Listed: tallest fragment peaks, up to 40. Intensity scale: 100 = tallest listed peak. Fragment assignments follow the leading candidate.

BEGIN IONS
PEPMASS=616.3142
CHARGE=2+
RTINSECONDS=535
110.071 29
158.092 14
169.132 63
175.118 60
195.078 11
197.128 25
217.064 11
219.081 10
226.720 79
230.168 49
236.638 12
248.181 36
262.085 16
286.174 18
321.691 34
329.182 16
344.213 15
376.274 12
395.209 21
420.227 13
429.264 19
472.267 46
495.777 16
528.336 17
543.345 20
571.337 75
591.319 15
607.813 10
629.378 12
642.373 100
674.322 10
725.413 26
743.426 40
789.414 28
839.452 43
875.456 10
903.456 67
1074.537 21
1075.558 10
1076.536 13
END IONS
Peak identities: 329.182 (y3 +PVN) | 344.213 (b1 +[TMT6plex]-N) | 472.267 (b2 +Q) | 571.337 (b3 +V) | 642.373 (b4 +A) | 789.414 (b5 +M[Oxidation]) | 903.456 (b6 +N) | 725.413 (b5-CH4SO) | 839.452 (b6-CH4SO) | 543.345 (a3) | 875.456 (a6) | 607.813 (precursor-NH3++) | 230.168 (intact tag)
Suggested sequence: [TMT6plex]-NQVAM[Oxidation]NPVN
Probability correct: 0.99
Modified residues: a TMT 6/10/11-plex tag on the N-terminus and oxidation on M5; Bonds covered: 6 of 8; Measured neutral mass: 1230.614 Da

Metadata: The sample analysed here came from Arabidopsis thaliana. Protease: trypsin. Acquisition details: instrument Q Exactive, fragmentation HCD.